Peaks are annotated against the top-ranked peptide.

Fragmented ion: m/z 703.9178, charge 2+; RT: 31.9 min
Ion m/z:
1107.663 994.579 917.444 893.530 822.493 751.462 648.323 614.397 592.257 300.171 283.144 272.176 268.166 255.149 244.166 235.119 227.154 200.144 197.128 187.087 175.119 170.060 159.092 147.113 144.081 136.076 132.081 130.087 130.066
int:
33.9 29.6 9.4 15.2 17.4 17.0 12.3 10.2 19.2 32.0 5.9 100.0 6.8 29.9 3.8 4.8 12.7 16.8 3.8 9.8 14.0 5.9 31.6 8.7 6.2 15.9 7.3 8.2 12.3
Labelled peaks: 147.113 = y1; 244.166 = y2; 614.397 = y5; 751.462 = y6; 822.493 = y7; 893.530 = y8; 994.579 = y9; 1107.663 = y10; 300.171 = b2; 130.087 = y1-NH3; 272.176 = a2; 159.092 = immonium W
Rank 1: WILTAAHTLRPK - 0.99
Modifications: none
Monoisotopic mass: 1405.8194 Da
Explained intensity: 61%
Bonds covered: 8 of 11
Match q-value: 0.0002
Neutral mass: 1405.821 Da

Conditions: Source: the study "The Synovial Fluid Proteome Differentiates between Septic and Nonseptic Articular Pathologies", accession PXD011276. Taxonomy: Equus caballus. Peptides were produced with trypsin as the protease. Data were collected on Q Exactive.